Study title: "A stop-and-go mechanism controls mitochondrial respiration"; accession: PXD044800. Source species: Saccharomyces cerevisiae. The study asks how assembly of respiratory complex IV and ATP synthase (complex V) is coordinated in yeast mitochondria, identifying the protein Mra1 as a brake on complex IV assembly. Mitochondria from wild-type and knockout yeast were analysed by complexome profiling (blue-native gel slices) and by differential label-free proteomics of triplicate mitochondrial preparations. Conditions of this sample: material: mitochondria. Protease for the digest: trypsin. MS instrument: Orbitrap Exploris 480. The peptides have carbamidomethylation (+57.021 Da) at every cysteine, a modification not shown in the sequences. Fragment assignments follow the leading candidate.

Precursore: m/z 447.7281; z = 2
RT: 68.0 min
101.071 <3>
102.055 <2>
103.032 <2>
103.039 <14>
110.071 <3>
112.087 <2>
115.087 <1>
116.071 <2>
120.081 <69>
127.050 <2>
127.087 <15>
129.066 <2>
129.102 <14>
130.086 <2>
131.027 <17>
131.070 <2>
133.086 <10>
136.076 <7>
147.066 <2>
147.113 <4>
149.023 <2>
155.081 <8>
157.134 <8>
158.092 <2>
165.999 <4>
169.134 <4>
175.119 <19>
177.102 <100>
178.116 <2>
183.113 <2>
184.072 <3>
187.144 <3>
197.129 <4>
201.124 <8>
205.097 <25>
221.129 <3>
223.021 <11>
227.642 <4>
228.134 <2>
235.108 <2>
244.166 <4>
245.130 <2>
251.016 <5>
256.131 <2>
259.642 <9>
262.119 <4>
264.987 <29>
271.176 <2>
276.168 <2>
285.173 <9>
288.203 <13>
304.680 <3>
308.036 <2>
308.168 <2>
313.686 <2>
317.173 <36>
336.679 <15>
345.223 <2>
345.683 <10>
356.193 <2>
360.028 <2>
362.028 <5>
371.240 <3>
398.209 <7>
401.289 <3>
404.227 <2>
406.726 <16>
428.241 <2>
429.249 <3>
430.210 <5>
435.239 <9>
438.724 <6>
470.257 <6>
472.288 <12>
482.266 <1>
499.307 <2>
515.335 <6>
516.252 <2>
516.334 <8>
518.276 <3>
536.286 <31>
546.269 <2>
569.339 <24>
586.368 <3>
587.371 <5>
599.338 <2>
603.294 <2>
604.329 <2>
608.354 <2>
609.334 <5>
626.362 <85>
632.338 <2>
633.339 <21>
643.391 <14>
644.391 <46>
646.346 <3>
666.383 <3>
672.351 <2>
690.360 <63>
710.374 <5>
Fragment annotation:
y1 +R	175.12
y2 +L	288.20
y3 +M(+15.99)	435.24
y4 +T	536.29
y5 +P	633.34
y5++	317.17
y6 +G	690.36
y6++	345.68
b2 +GF	205.10
b3 +G	262.12
y1-NH3	158.09
y2-NH3	271.18
y3-CH4SO	371.24
y4-CH4SO	472.29
y4-H2O	518.28
y4-H2O++	259.64
y5-CH4SO	569.34
y5-CH4SO++	285.17
y5-H2O++	308.17
y6-CH4SO	626.36
y6-H2O	672.35
y6-CH4SO++	313.69
y6-H2O++	336.68
a2	177.10
precursor-H2O++	438.72
int GP-CO	127.09
int GP	155.08
int GPT	256.13
imm. R-NH3	112.09
imm. F	120.08
Ranking:
- GFGPTM(+15.99)LR | secure
Elemental formula: C39H63N11O11S | Calculated monoisotopic mass: 893.4429 Da | Precursor mass error: -1.4 ppm | Explained intensity: 62% | Species: Saccharomyces cerevisiae | Residues the ladder does not order: G1-F2